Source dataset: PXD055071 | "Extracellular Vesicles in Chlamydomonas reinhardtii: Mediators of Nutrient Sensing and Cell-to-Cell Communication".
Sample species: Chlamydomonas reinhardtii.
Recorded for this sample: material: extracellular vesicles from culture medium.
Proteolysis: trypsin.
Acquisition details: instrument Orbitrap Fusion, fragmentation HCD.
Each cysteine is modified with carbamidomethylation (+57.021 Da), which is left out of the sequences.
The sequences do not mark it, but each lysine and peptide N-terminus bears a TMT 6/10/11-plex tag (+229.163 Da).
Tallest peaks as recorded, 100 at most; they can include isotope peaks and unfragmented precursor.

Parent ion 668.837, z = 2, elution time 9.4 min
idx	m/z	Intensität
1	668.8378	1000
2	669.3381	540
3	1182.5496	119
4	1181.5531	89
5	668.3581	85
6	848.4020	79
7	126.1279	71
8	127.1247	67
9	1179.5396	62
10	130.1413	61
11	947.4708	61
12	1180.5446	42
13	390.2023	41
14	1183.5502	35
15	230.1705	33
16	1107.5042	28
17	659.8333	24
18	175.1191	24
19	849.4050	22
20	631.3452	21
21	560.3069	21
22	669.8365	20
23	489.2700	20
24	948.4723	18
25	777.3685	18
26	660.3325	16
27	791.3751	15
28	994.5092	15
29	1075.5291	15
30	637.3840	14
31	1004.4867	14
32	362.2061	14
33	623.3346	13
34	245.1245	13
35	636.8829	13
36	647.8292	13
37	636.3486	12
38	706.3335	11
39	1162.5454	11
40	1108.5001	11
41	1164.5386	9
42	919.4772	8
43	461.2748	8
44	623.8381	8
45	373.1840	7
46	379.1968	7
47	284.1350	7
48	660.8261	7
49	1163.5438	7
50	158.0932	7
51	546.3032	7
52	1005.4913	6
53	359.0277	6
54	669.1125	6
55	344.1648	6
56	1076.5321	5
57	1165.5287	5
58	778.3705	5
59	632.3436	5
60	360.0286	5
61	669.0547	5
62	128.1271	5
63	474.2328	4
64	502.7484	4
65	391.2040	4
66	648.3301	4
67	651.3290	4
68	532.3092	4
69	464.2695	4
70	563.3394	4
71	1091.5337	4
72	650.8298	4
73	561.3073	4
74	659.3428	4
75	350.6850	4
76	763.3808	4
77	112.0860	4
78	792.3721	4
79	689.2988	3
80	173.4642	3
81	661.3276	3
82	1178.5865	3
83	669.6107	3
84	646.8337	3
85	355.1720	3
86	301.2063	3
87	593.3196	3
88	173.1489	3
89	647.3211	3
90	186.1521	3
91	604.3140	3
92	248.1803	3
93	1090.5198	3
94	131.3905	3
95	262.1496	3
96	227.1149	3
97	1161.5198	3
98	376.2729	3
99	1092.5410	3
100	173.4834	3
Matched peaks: 175.12 y1, 262.15 y2, 546.30 y6, 706.33 y7, 777.37 y8, 474.23 y10^2, 390.20 b1, 489.27 b2, 560.31 b3, 631.35 b4, 791.38 b5, 848.40 b6, 947.47 b7, 1004.49 b8, 1075.53 b9, 1162.55 b10, 158.09 y1-17, 245.12 y2-17, 373.18 y4-17, 689.30 y7-17, 362.21 a1, 461.27 a2, 532.31 a3, 763.38 a5, 659.83 p-18^2, 668.84 p^2, 112.09 R-17 immonium, 230.17 cleaved tag, 126.13 reporter, 127.12 reporter, 128.13 reporter, 130.14 reporter, 391.20 b1+i, 561.31 b3+i, 632.34 b4+i, 660.33 p-18^2+i, 669.34 p^2+i, 669.84 p^2+2i, 778.37 y8+i, 792.37 b5+i, 849.41 b6+i, 948.47 b7+i, 1005.49 b8+i, 1076.53 b9+i, 1163.54 b10+i, 1164.54 b10+2i
Top candidate: CVAACGVGASR (confident, 99%)
Chemical formula: C50[13C]4H94N17[15N]O17S2
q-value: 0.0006
Species: Chlamydomonas reinhardtii
Observed mass: 1335.659 Da
Order not fixed by the main ion series: none